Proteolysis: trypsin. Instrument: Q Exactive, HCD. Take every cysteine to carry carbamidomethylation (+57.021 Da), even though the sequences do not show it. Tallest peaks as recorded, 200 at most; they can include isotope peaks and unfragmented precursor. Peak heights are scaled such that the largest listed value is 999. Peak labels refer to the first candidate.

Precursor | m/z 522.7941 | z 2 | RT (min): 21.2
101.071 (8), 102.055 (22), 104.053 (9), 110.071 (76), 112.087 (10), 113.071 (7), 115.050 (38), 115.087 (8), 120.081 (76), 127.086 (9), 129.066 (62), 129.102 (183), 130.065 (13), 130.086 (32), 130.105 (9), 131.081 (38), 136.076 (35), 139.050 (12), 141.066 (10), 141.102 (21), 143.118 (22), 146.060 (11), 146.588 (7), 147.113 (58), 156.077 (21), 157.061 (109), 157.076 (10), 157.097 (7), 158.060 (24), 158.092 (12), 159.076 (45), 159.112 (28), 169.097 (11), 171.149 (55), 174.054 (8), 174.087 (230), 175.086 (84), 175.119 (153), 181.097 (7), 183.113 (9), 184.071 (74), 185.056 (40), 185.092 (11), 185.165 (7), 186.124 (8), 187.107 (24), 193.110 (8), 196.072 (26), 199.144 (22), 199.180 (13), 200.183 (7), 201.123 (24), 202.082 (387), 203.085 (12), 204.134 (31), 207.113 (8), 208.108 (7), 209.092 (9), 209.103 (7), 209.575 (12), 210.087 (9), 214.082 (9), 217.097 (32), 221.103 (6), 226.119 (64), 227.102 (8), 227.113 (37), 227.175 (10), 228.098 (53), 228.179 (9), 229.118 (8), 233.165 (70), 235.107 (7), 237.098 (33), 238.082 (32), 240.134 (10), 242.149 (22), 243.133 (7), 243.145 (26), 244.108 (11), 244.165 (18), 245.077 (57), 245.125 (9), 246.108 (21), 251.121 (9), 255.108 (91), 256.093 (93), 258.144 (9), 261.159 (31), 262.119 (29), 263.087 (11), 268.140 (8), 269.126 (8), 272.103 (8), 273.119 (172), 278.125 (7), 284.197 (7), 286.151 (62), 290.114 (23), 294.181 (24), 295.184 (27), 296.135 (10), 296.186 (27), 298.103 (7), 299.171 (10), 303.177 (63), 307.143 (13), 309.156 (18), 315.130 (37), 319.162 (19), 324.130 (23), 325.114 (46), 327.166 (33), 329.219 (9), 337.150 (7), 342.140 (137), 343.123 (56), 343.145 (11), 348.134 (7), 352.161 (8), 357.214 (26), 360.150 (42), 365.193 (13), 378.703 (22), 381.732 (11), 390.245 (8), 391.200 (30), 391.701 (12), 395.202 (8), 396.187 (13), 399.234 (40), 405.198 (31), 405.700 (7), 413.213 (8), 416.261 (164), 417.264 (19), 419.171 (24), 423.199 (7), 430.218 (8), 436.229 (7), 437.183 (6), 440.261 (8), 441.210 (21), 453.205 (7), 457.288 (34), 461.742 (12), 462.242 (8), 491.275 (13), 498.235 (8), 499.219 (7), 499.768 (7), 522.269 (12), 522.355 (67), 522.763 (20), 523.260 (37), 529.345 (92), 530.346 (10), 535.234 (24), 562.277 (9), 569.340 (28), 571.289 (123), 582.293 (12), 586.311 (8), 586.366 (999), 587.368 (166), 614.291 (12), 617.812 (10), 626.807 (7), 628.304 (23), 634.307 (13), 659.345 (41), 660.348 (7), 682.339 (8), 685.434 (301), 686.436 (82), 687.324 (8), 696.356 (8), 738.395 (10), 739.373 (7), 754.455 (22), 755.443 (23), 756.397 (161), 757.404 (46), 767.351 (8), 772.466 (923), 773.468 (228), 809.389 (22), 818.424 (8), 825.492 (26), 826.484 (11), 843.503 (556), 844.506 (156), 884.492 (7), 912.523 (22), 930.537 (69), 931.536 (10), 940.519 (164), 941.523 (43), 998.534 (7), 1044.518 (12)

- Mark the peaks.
  175.119 y1, 303.177 y2, 416.261 y3, 529.345 y4, 586.366 y5, 685.434 y6, 772.466 y7, 843.503 y8, 930.537 y9, 202.082 b2, 273.119 b3, 360.150 b4, 158.092 y1-NH3, 286.151 y2-NH3, 399.234 y3-NH3, 569.340 y5-NH3, 754.455 y7-H2O, 755.443 y7-NH3, 825.492 y8-H2O, 826.484 y8-NH3, 912.523 y9-H2O, 184.071 b2-H2O, 185.056 b2-NH3, 255.108 b3-H2O, 256.093 b3-NH3, 342.140 b4-H2O, 343.123 b4-NH3, 441.210 b5-H2O, 498.235 b6-H2O, 499.219 b6-NH3, 174.087 a2, 245.125 a3, 129.102 VG-CO internal, 131.081 SA-CO internal, 141.066 SA-H2O internal, 157.097 VG internal, 159.076 SA internal, 159.112 SV-CO internal, 169.097 SV-H2O internal, 187.107 SV internal, 199.180 II-CO internal, 227.175 II internal, 228.098 SAS-H2O internal, 240.134 ASV-H2O internal, 242.149 IQ internal, 246.108 SAS internal, 258.144 ASV internal, 284.197 GII internal, 357.214 SVGI internal, 101.071 Imm-Q, 112.087 Imm-R-NH3, 130.105 VG-CO internal iso1, 203.085 b2 iso1, 343.145 b4-H2O iso1, 417.264 y3 iso1, 530.346 y4 iso1, 587.368 y5 iso1, 686.436 y6 iso1, 773.468 y7 iso1, 844.506 y8 iso1, 931.536 y9 iso1

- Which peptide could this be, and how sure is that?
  {"NSASVGIIQR": 0.99}

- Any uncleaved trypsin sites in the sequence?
  None present.

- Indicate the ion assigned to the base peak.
  It is y5 at m/z 586.366: the last 5 residues (GIIQR), charge 1+.